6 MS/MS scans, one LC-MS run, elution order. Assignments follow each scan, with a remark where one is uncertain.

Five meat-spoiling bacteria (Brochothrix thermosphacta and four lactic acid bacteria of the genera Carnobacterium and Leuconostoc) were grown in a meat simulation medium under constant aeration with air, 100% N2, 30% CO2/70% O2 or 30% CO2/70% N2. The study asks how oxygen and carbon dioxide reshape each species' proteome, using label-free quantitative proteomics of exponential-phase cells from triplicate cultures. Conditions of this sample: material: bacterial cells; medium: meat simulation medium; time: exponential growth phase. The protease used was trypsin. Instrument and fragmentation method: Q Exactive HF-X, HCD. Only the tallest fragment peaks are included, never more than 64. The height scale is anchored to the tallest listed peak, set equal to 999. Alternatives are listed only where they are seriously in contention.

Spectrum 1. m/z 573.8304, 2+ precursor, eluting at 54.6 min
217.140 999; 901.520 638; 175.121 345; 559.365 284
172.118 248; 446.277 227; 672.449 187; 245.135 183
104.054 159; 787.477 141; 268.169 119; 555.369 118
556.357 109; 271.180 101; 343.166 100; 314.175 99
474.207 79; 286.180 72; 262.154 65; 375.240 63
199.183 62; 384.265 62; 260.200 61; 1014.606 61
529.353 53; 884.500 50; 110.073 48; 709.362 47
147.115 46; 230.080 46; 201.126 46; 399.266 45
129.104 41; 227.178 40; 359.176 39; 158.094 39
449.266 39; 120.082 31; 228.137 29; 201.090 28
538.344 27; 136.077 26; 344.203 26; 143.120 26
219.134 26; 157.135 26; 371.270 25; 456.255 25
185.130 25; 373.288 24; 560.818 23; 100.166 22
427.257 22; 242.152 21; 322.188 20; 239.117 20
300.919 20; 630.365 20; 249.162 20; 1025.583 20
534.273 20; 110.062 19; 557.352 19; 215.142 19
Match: MINDLLALSR isolated at M+1
Match probability: 99%
Backbone bonds with an ion: 9 of 9
Organism: Leuconostoc gasicomitatum
Stretches of unproven order: none
Annotation:
217.140 999 = a2+; 901.520 638 = y8+; 175.121 345 = y1+; 559.365 284 = y5+
172.118 248 = none; 446.277 227 = y4+; 672.449 187 = y6+; 245.135 183 = b2+
104.054 159 = imm. M; 787.477 141 = y7+; 268.169 119 = none; 555.369 118 = none
556.357 109 = none; 271.180 101 = y5-H2O++; 343.166 100 = internal IND; 314.175 99 = none
474.207 79 = b4+; 286.180 72 = none; 262.154 65 = y2+; 375.240 63 = y3+
199.183 62 = internal LL-CO; 384.265 62 = none; 260.200 61 = none; 1014.606 61 = y9+
529.353 53 = none; 884.500 50 = b8+; 110.073 48 = none; 709.362 47 = none
147.115 46 = none; 230.080 46 = internal ND; 201.126 46 = internal LS; 399.266 45 = none
129.104 41 = none; 227.178 40 = internal LL; 359.176 39 = b3+; 158.094 39 = y1-NH3+
449.266 39 = none; 120.082 31 = none; 228.137 29 = internal IN; 201.090 28 = none
538.344 27 = none; 136.077 26 = none; 344.203 26 = none; 143.120 26 = none
219.134 26 = none; 157.135 26 = internal LA-CO; 371.270 25 = none; 456.255 25 = none
185.130 25 = internal LA; 373.288 24 = none; 560.818 23 = none; 100.166 22 = none
427.257 22 = none; 242.152 21 = none; 322.188 20 = none; 239.117 20 = none
300.919 20 = none; 630.365 20 = none; 249.162 20 = none; 1025.583 20 = none
534.273 20 = none; 110.062 19 = none; 557.352 19 = none; 215.142 19 = none

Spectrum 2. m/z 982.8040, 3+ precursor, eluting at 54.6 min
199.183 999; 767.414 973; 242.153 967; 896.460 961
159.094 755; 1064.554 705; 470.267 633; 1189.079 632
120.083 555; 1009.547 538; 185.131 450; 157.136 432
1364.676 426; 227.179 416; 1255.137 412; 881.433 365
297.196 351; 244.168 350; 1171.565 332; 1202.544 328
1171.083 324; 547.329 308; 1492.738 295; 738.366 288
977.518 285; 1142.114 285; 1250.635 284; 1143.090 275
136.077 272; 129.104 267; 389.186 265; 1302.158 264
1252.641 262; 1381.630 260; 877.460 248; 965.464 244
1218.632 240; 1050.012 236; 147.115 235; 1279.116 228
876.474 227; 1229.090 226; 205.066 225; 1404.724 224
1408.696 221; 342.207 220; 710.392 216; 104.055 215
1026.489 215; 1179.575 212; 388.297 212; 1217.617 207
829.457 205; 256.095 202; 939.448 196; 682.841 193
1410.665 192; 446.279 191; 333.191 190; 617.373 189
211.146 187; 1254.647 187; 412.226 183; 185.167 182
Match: IAGM(+15.99)TDGGQSGAMFIQNWSTMQNDLKK isolated at M+1
Match probability: 85%
Other candidates: IAGM(+15.99)TDGGQ(+0.98)SGAMFIQNWSTMQNDLKK (10%)
Backbone bonds with an ion: 14 of 26
Stretches of unproven order: I1-A2, T5-D6, G7-Q9, S10-I15, M21-Q22, N23-D24, L25-K26
Annotation under the best match:
199.183 999 = none; 767.414 973 = none; 242.153 967 = b3+; 896.460 961 = none
159.094 755 = imm. W; 1064.554 705 = y9+; 470.267 633 = none; 1189.079 632 = none
120.083 555 = imm. F; 1009.547 538 = none; 185.131 450 = b2+; 157.136 432 = a2+
1364.676 426 = y11+; 227.179 416 = none; 1255.137 412 = none; 881.433 365 = none
297.196 351 = none; 244.168 350 = none; 1171.565 332 = none; 1202.544 328 = none
1171.083 324 = y21++; 547.329 308 = none; 1492.738 295 = y12+; 738.366 288 = y12-NH3++
977.518 285 = y8+; 1142.114 285 = none; 1250.635 284 = y10+; 1143.090 275 = none
136.077 272 = none; 129.104 267 = y1-H2O+; 389.186 265 = b4+; 1302.158 264 = none
1252.641 262 = none; 1381.630 260 = none; 877.460 248 = none; 965.464 244 = none
1218.632 240 = none; 1050.012 236 = y18++; 147.115 235 = y1+; 1279.116 228 = y23++
876.474 227 = y7+; 1229.090 226 = none; 205.066 225 = none; 1404.724 224 = none
1408.696 221 = none; 342.207 220 = none; 710.392 216 = none; 104.055 215 = imm. M
1026.489 215 = none; 1179.575 212 = none; 388.297 212 = y3+; 1217.617 207 = none
829.457 205 = none; 256.095 202 = none; 939.448 196 = none; 682.841 193 = y11++
1410.665 192 = none; 446.279 191 = none; 333.191 190 = none; 617.373 189 = y5+
211.146 187 = none; 1254.647 187 = none; 412.226 183 = none; 185.167 182 = none

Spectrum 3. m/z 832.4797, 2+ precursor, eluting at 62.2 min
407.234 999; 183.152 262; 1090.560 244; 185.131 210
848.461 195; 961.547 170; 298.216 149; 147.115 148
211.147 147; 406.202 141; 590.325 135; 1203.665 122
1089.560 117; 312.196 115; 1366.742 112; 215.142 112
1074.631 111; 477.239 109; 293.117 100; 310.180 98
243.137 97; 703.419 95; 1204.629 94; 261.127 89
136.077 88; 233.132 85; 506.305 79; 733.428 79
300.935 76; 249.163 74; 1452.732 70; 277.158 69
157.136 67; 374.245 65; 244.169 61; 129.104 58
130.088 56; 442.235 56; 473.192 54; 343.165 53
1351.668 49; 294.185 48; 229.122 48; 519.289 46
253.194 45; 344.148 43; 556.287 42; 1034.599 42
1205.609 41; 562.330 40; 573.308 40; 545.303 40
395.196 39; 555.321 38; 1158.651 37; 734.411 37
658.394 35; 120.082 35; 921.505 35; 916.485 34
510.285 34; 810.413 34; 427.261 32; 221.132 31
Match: LAIYELLN(+0.98)NLVPYK
Match probability: 80%
Other candidates: LAIYELLNN(+0.98)LVPYK (15%)
Annotation under the best match:
407.234 999 = y3+; 183.152 262 = none; 1090.560 244 = none; 185.131 210 = b2+
848.461 195 = y7+; 961.547 170 = y8+; 298.216 149 = b3+; 147.115 148 = y1+
211.147 147 = none; 406.202 141 = internal IYE; 590.325 135 = b5+; 1203.665 122 = none
1089.560 117 = none; 312.196 115 = none; 1366.742 112 = y11+; 215.142 112 = internal EL-CO
1074.631 111 = y9+; 477.239 109 = internal AIYE; 293.117 100 = internal YE; 310.180 98 = y2+
243.137 97 = internal EL; 703.419 95 = none; 1204.629 94 = none; 261.127 89 = internal PY
136.077 88 = imm. Y; 233.132 85 = internal PY-CO; 506.305 79 = y4+; 733.428 79 = y6+
300.935 76 = none; 249.163 74 = internal IY-CO; 1452.732 70 = none; 277.158 69 = internal IY
157.136 67 = a2+; 374.245 65 = none; 244.169 61 = none; 129.104 58 = y1-H2O+
130.088 56 = y1-NH3+; 442.235 56 = internal N(+0.98)NLV; 473.192 54 = none; 343.165 53 = internal LN(+0.98)N
1351.668 49 = none; 294.185 48 = none; 229.122 48 = internal LN(+0.98); 519.289 46 = internal IYEL
253.194 45 = none; 344.148 43 = none; 556.287 42 = none; 1034.599 42 = none
1205.609 41 = none; 562.330 40 = a5+; 573.308 40 = none; 545.303 40 = none
395.196 39 = none; 555.321 38 = none; 1158.651 37 = b10+; 734.411 37 = none
658.394 35 = none; 120.082 35 = none; 921.505 35 = none; 916.485 34 = none
510.285 34 = none; 810.413 34 = none; 427.261 32 = none; 221.132 31 = none

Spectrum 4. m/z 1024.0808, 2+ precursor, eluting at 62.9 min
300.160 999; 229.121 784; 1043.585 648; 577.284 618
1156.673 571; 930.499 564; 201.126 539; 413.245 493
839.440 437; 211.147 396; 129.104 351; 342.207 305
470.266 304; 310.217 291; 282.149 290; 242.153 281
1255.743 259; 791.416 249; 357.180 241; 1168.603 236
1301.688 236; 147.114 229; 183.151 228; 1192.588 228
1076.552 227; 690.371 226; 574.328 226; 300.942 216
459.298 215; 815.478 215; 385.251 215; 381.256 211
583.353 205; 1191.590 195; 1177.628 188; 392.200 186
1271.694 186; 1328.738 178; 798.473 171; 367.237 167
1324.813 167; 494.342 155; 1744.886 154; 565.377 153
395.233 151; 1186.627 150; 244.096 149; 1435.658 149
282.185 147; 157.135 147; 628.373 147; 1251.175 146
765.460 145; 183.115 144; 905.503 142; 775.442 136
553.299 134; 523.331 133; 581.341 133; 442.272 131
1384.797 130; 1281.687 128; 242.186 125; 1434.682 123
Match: ALPLVAAEITDIPVM(+15.99)VYSK isolated at M+1
Match probability: 75%
Annotation:
300.160 999 = none; 229.121 784 = none; 1043.585 648 = none; 577.284 618 = none
1156.673 571 = none; 930.499 564 = none; 201.126 539 = none; 413.245 493 = none
839.440 437 = y7+; 211.147 396 = none; 129.104 351 = y1-H2O+; 342.207 305 = none
470.266 304 = none; 310.217 291 = none; 282.149 290 = none; 242.153 281 = none
1255.743 259 = none; 791.416 249 = none; 357.180 241 = none; 1168.603 236 = y10+
1301.688 236 = none; 147.114 229 = y1+; 183.151 228 = none; 1192.588 228 = none
1076.552 227 = none; 690.371 226 = none; 574.328 226 = none; 300.942 216 = none
459.298 215 = none; 815.478 215 = none; 385.251 215 = none; 381.256 211 = none
583.353 205 = none; 1191.590 195 = none; 1177.628 188 = none; 392.200 186 = none
1271.694 186 = none; 1328.738 178 = none; 798.473 171 = none; 367.237 167 = none
1324.813 167 = none; 494.342 155 = b5+; 1744.886 154 = none; 565.377 153 = b6+
395.233 151 = none; 1186.627 150 = none; 244.096 149 = none; 1435.658 149 = none
282.185 147 = b3+; 157.135 147 = a2+; 628.373 147 = none; 1251.175 146 = none
765.460 145 = b8+; 183.115 144 = none; 905.503 142 = none; 775.442 136 = y7-CH4SO+
553.299 134 = none; 523.331 133 = none; 581.341 133 = none; 442.272 131 = none
1384.797 130 = none; 1281.687 128 = y11+; 242.186 125 = none; 1434.682 123 = none

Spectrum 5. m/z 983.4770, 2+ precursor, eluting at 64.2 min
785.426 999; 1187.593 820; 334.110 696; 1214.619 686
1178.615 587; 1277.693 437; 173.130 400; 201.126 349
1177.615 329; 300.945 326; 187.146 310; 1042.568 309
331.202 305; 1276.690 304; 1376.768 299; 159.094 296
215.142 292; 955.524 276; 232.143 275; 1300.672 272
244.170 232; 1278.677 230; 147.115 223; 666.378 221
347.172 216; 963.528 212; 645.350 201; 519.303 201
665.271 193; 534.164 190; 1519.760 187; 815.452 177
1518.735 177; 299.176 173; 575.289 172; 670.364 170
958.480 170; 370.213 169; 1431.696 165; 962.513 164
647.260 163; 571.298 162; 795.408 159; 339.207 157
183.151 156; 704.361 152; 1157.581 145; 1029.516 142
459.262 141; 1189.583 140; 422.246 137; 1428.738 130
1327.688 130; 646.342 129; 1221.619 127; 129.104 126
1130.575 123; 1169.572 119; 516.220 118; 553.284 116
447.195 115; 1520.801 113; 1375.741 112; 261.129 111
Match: ADM(+15.99)LSMIGTAYEFGAMLK isolated at M+1
Match probability: 99%
Backbone bonds with an ion: 12 of 17
Stretches of unproven order: A1-M3, G14-L17
Annotation:
785.426 999 = none; 1187.593 820 = y11+; 334.110 696 = b3+; 1214.619 686 = none
1178.615 587 = none; 1277.693 437 = none; 173.130 400 = none; 201.126 349 = none
1177.615 329 = none; 300.945 326 = none; 187.146 310 = none; 1042.568 309 = none
331.202 305 = none; 1276.690 304 = none; 1376.768 299 = none; 159.094 296 = none
215.142 292 = none; 955.524 276 = none; 232.143 275 = none; 1300.672 272 = y12+
244.170 232 = none; 1278.677 230 = none; 147.115 223 = y1+; 666.378 221 = y6+
347.172 216 = none; 963.528 212 = none; 645.350 201 = none; 519.303 201 = y5+
665.271 193 = b6+; 534.164 190 = none; 1519.760 187 = none; 815.452 177 = none
1518.735 177 = y14+; 299.176 173 = none; 575.289 172 = none; 670.364 170 = none
958.480 170 = y8+; 370.213 169 = none; 1431.696 165 = y13+; 962.513 164 = none
647.260 163 = b6-H2O+; 571.298 162 = none; 795.408 159 = y7+; 339.207 157 = none
183.151 156 = none; 704.361 152 = none; 1157.581 145 = none; 1029.516 142 = y9+
459.262 141 = none; 1189.583 140 = none; 422.246 137 = none; 1428.738 130 = none
1327.688 130 = none; 646.342 129 = none; 1221.619 127 = none; 129.104 126 = y1-H2O+
1130.575 123 = y10+; 1169.572 119 = y11-H2O+; 516.220 118 = b5-H2O+; 553.284 116 = none
447.195 115 = b4+; 1520.801 113 = none; 1375.741 112 = none; 261.129 111 = none

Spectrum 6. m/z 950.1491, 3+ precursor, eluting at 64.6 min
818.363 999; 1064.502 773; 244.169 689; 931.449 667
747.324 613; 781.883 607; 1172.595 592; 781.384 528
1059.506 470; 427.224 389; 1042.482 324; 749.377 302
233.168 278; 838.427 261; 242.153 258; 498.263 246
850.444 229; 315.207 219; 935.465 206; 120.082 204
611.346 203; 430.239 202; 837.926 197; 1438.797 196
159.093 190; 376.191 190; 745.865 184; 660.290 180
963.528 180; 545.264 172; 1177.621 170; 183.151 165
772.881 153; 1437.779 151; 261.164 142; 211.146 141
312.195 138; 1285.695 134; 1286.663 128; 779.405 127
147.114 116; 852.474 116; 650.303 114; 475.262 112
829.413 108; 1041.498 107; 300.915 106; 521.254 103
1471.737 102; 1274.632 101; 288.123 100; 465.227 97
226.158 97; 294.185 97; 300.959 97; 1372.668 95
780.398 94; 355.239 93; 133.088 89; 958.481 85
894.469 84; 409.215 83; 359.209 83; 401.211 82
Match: ANAHAGQVWEPLTDAIIQIASDDDAPK isolated at M+2
Match probability: 99%
Backbone bonds with an ion: 20 of 26
Organism: Leuconostoc gasicomitatum
Stretches of unproven order: A1-A5, G6-Q7, P11-L12
Annotation:
818.363 999 = y8+; 1064.502 773 = b10+; 244.169 689 = y2+; 931.449 667 = y9+
747.324 613 = y7+; 781.883 607 = b15++ 13C; 1172.595 592 = y11+; 781.384 528 = b15++
1059.506 470 = y10+; 427.224 389 = internal PLTD; 1042.482 324 = y10-NH3+; 749.377 302 = b8+
233.168 278 = none; 838.427 261 = b16++ 13C; 242.153 258 = internal IQ; 498.263 246 = internal PLTDA
850.444 229 = none; 315.207 219 = y3+; 935.465 206 = b9+; 120.082 204 = none
611.346 203 = internal PLTDAI; 430.239 202 = y4+; 837.926 197 = b16++; 1438.797 196 = none
159.093 190 = imm. W; 376.191 190 = none; 745.865 184 = b14++; 660.290 180 = y6+
963.528 180 = none; 545.264 172 = y5+; 1177.621 170 = none; 183.151 165 = internal PL-CO
772.881 153 = none; 1437.779 151 = none; 261.164 142 = none; 211.146 141 = internal PL
312.195 138 = internal PLT; 1285.695 134 = none; 1286.663 128 = y24-H2O++; 779.405 127 = none
147.114 116 = y1+; 852.474 116 = none; 650.303 114 = b7+; 475.262 112 = none
829.413 108 = b16-NH3++; 1041.498 107 = y10-H2O+; 300.915 106 = none; 521.254 103 = y10-H2O++
1471.737 102 = y14+; 1274.632 101 = b12+; 288.123 100 = internal TDA; 465.227 97 = b5+
226.158 97 = y2-H2O+; 294.185 97 = internal PLT-H2O; 300.959 97 = none; 1372.668 95 = none
780.398 94 = none; 355.239 93 = internal IIQ; 133.088 89 = none; 958.481 85 = none
894.469 84 = b17++; 409.215 83 = none; 359.209 83 = none; 401.211 82 = internal LTDA